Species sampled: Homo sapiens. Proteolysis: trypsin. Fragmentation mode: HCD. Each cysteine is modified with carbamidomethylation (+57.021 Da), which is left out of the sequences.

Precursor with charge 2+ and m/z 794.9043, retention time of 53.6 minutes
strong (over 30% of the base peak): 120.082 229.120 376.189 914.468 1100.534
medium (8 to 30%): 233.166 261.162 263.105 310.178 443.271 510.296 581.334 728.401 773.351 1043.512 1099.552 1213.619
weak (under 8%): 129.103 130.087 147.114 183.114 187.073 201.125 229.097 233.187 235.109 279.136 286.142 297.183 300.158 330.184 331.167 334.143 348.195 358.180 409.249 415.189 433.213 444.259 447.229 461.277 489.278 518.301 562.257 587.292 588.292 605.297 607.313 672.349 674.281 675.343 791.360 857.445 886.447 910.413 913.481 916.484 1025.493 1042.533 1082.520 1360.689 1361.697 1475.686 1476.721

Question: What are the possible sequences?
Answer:
#1 LDFLGEGQ(deam)FATVYK, 0.99

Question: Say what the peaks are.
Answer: {"y10": 1100.534, "immonium F": 120.082, "b3": 376.189, "b2": 229.120, "y8": 914.468, "internal-FL-CO": 233.166, "y2": 310.178, "y11": 1213.619, "y9": 1043.512, "y4": 510.296, "y6": 728.401, "y5": 581.334, "internal-FL": 261.162, "internal-DF": 263.105, "a2": 201.125, "y3": 409.249, "a4": 461.277, "y7": 857.445, "internal-DF-CO": 235.109, "y12 13C": 1361.697, "internal-DFLG": 433.213, "y10-H2O": 1082.520, "y1": 147.114, "y12": 1360.689, "a3": 348.195, "b3-H2O": 358.180, "b6": 675.343, "y1-H2O": 129.103, "internal-GE": 187.073, "b4": 489.278, "internal-FLGE": 447.229, "internal-LGE": 300.158, "internal-GQ(deam)F": 334.143, "y9-H2O": 1025.493, "y1-NH3": 130.087, "y11^2+": 607.313}

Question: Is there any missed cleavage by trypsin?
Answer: No missed cleavages.

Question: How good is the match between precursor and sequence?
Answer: Since the calculated m/z is 794.8983, the error works out to +7.5 ppm.

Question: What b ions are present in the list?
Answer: b2, b3, b4 and b6.